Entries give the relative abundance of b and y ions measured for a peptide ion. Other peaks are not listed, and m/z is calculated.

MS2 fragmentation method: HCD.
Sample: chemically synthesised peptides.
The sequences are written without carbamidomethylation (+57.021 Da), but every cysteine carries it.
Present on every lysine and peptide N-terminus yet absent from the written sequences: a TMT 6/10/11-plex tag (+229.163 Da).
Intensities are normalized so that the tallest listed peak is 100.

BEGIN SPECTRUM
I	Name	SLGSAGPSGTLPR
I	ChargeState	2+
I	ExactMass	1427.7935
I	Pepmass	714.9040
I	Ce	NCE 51
Ion m/z	Height [%]	assignment
175.119	68.7	y(1)
272.172	49.5	y(2)
317.202	100.0	b(1)
385.256	8.1	y(3)
430.286	34.4	b(2)
486.303	5.1	y(4)
487.308	52.5	b(3)
543.325	6.1	y(5)
574.340	79.8	b(4)
630.357	2.0	y(6)
645.377	42.4	b(5)
702.398	71.7	b(6)
727.410	3.0	y(7)
784.431	4.0	y(8)
855.468	2.0	y(9)
886.483	4.0	b(8)
943.505	3.0	b(9)
999.522	2.0	y(11)
END SPECTRUM

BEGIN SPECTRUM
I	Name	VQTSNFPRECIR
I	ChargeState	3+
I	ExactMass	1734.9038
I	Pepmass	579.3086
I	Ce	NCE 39
Ion m/z	Height [%]	assignment
175.119	100.0	y(1)
288.203	8.4	y(2)
329.239	43.2	b(1)
415.719	17.9	y(6)++
448.234	26.3	y(3)
457.297	49.5	b(2)
489.253	11.6	y(7)++
546.274	3.2	y(8)++
558.345	35.8	b(3)
577.276	24.2	y(4)
580.325	14.7	b(8)++
589.790	13.7	y(9)++
640.314	15.8	y(10)++
644.846	6.3	b(9)++
645.377	38.9	b(4)
704.344	40.0	y(11)++
724.861	29.5	b(10)++
759.420	84.2	b(5)
781.403	22.1	b(11)++
830.430	6.3	y(6)
906.488	13.7	b(6)
END SPECTRUM

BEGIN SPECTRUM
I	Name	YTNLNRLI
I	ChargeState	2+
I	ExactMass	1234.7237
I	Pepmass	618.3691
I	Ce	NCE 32
Ion m/z	Height [%]	assignment
132.102	5.0	y(1)
245.186	11.0	y(2)
393.234	25.0	b(1)
401.287	6.0	y(3)
494.281	7.0	b(2)
496.280	100.0	b(6)++
515.330	6.0	y(4)
552.822	40.0	b(7)++
608.324	25.0	b(3)
628.414	5.0	y(5)
721.408	28.0	b(4)
742.457	7.0	y(6)
835.451	9.0	b(5)
843.505	28.0	y(7)
END SPECTRUM

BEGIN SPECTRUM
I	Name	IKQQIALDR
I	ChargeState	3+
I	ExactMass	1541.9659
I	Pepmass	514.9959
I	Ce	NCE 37
Ion m/z	Height [%]	assignment
175.119	100.0	y(1)
343.254	9.4	b(1)
350.760	6.2	b(2)++
414.789	15.6	b(3)++
474.267	12.5	y(4)
478.818	46.9	b(4)++
535.360	28.1	b(5)++
570.879	37.5	b(6)++
587.351	9.4	y(5)
600.867	21.9	y(8)++
627.421	9.4	b(7)++
684.934	65.6	b(8)++
715.410	9.4	y(6)
843.468	6.2	y(7)
END SPECTRUM

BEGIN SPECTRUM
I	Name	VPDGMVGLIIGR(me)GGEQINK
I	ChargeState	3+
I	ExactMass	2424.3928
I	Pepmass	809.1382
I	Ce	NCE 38
Ion m/z	Height [%]	assignment
329.239	100.0	b(1)
376.276	12.0	y(1)
426.291	1.0	b(2)
490.319	13.0	y(2)
541.318	23.0	b(3)
598.340	2.0	b(4)
601.346	2.0	y(9)++
603.403	5.0	y(3)
657.888	3.0	y(10)++
714.430	4.0	y(11)++
726.434	1.0	b(12)++
729.380	6.0	b(5)
731.461	6.0	y(4)
770.972	2.0	y(12)++
799.483	10.0	y(13)++
828.449	3.0	b(6)
847.977	2.0	b(15)++
849.017	6.0	y(14)++
885.470	9.0	b(7)
912.006	2.0	b(16)++
914.537	2.0	y(15)++
917.525	3.0	y(6)
943.048	34.0	y(16)++
974.547	10.0	y(7)
998.554	8.0	b(8)
1000.562	5.0	y(17)++
1025.569	2.0	b(18)++
1049.088	80.0	y(18)++
1111.638	3.0	b(9)
1201.685	1.0	y(9)
1597.959	1.0	y(13)
END SPECTRUM

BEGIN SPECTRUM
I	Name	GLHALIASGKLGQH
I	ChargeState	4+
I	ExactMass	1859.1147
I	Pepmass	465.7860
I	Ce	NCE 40
Ion m/z	Height [%]	assignment
156.077	68.0	y(1)
269.171	100.0	b(3)++
287.192	14.0	b(1)
304.690	46.0	b(4)++
341.157	4.0	y(3)
361.232	13.0	b(5)++
400.276	73.0	b(2)
417.774	1.0	b(6)++
434.764	3.0	y(6)++
454.241	2.0	y(4)
478.280	5.0	y(7)++
513.798	7.0	y(8)++
537.335	25.0	b(3)
570.340	1.0	y(9)++
608.372	15.0	b(4)
721.456	5.0	b(5)
760.490	4.0	b(11)++
955.552	2.0	y(7)
1026.589	3.0	y(8)
END SPECTRUM

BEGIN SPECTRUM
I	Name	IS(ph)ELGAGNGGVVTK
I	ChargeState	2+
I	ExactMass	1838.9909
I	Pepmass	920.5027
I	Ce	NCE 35
Ion m/z	Height [%]	assignment
343.254	73.0	b(1)
376.276	100.0	y(1)
477.323	91.0	y(2)
510.253	8.0	b(2)
576.392	58.0	y(3)
639.295	11.0	b(3)
675.460	10.0	y(4)
732.482	15.0	y(5)
752.379	13.0	b(4)
789.503	28.0	y(6)
809.401	8.0	b(5)
903.546	12.0	y(7)
937.459	2.0	b(7)
960.568	31.0	y(8)
1031.605	12.0	y(9)
1051.502	2.0	b(8)
1088.626	36.0	y(10)
1201.710	17.0	y(11)
1330.753	8.0	y(12)
END SPECTRUM

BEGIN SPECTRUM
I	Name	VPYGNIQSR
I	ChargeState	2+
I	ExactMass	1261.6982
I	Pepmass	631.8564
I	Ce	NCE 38
Ion m/z	Height [%]	assignment
175.119	13.0	y(1)
262.151	3.0	y(2)
329.239	85.0	b(1)
390.210	3.0	y(3)
426.291	1.0	b(2)
467.741	3.0	y(8)++
503.294	2.0	y(4)
589.355	4.0	b(3)
617.337	1.0	y(5)
646.376	5.0	b(4)
674.358	17.0	y(6)
760.419	17.0	b(5)
837.421	7.0	y(7)
873.503	4.0	b(6)
934.474	100.0	y(8)
1001.562	2.0	b(7)
END SPECTRUM